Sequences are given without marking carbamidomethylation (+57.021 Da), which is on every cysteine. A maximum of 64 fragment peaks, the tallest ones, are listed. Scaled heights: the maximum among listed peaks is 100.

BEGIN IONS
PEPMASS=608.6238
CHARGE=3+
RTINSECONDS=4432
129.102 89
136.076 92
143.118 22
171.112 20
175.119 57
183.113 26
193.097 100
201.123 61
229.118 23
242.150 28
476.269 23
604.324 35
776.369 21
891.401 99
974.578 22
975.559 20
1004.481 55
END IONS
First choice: GYDSAGVAVIDGDGALGMR (prob. 0.90)
PTMs: none | Calculated monoisotopic mass: 1822.8520 Da | Explained intensity: 80% | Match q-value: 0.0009 | Observed mass: 1822.850 Da
Marked peaks: y1 +R at 175.119, y4 +LGM at 476.269, y6 +GA at 604.324, y8 +GD at 776.369, y9 +D at 891.401, y10 +I at 1004.481, a2 at 193.097, VA-CO internal at 143.118, VA internal at 171.112, ID-CO internal at 201.123, ID internal at 229.118, GAL internal at 242.150, imm. Y at 136.076

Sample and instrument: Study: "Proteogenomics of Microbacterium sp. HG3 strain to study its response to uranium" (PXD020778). The sample under study is from Microbacterium sp. Conditions of this sample: strain: HG3. Protease for the digest: trypsin. Acquired on Q Exactive HF.